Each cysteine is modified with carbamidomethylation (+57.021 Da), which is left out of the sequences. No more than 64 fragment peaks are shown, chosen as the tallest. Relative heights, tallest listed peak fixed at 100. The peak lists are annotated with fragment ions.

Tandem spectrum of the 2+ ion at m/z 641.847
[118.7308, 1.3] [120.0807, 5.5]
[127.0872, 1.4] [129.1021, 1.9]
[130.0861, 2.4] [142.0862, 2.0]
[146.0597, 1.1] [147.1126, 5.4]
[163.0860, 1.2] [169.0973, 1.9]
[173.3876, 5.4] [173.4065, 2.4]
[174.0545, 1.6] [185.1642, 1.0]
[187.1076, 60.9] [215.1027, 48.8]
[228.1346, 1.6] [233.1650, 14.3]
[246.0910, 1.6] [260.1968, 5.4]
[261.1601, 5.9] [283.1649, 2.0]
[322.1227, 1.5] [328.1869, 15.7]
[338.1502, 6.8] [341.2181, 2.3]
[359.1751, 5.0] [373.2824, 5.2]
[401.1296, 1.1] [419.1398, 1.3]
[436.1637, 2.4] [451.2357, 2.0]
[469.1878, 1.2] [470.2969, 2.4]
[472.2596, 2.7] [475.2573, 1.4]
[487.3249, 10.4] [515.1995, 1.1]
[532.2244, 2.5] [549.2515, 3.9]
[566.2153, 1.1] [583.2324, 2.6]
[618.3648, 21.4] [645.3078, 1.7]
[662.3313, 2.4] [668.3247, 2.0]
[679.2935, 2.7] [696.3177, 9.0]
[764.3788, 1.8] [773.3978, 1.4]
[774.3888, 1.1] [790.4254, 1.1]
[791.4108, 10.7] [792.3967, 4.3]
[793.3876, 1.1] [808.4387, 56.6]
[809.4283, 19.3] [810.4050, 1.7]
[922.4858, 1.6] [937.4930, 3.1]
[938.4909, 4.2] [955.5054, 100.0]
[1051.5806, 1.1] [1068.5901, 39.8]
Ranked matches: not identified
Measured neutral mass: 1281.679 Da

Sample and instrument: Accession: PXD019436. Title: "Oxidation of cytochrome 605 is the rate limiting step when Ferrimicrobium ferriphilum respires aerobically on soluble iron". Sample source (organism): Ferrimicrobium acidiphilum DSM 19497. Experimental condition: run type: fraction series; strain: DSM 19497; material: cells; fraction: basic reverse phase fraction 07. Proteins were subjected to digestion with trypsin. The instrument was Orbitrap Fusion, and the fragmentation method was HCD.